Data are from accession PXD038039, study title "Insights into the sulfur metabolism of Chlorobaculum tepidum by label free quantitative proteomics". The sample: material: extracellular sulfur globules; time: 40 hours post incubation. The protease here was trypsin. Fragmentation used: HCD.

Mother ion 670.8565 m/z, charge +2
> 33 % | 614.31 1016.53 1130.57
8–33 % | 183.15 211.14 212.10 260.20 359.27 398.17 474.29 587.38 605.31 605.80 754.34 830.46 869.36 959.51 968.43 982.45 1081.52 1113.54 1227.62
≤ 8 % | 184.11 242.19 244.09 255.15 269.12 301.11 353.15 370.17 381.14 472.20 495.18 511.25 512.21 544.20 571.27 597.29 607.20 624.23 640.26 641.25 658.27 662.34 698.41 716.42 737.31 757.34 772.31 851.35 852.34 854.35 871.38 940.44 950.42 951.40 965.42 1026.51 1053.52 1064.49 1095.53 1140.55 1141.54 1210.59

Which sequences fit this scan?
IPNGENELDVLK - near certain, 99%

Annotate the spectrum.
y2 260.20, y3 359.27, y4 474.29, y5 587.38, y6 716.42, y7 830.46, y8 959.51, y9 1016.53, y10 1130.57, y11 1227.62, y11²⁺ 614.31, b2 211.14, b5 511.25, b7 754.34, b9 982.45, b10 1081.52, y2-H2O 242.19, y6-H2O 698.41, y10-NH3 1113.54, y11-NH3 1210.59, y11-H2O²⁺ 605.31, y11-NH3²⁺ 605.80, b7-NH3 737.31, b9-NH3 965.42, b10-NH3 1064.49, a2 183.15, a10 1053.52, prec-NH3²⁺ 662.34, int PN-CO 184.11, int PN 212.10, int EN 244.09, int PNG 269.12, int NGE 301.11, int PNGE 398.17, int NELD 472.20, int PNGEN 512.21, int PNGENE 641.25

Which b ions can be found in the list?
b2, b5, b7, b9 and b10.

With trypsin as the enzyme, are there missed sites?
No, none.